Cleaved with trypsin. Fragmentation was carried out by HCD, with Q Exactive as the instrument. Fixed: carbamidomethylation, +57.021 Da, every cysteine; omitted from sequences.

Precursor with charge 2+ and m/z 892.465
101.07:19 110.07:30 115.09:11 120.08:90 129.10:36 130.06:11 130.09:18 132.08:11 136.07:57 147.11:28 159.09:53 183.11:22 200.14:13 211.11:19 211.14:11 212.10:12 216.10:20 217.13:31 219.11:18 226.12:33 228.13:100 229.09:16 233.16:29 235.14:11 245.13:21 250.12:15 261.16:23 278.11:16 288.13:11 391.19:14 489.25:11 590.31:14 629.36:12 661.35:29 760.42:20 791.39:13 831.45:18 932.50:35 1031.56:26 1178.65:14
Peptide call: LNYSQFVTAVATDQVK
Confidence: high, 99%
Alternative assignments: n/a
Modifications: none
Elemental formula: C80H126N20O26
Calculated mass: 1782.9152 Da
Intensity explained: 59%
Backbone bonds with an ion: 9 of 15
Residues whose order the peaks leave open: L1-N2, S4-F6, T12-V15
Peak assignments: 147.11: y1 +K | 590.31: y5 | 661.35: y6 +A | 760.42: y7 +V | 831.45: y8 +A | 932.50: y9 +T | 1031.56: y10 +V | 228.13: b2 +LN | 391.19: b3 +Y | 129.10: y1-18 | 130.09: y1-17 | 211.11: b2-17 | 200.14: a2 | 216.10: int SQ | 250.12: int NY-28 | 278.11: int NY | 101.07: imm(Q) | 120.08: imm(F) | 136.07: imm(Y)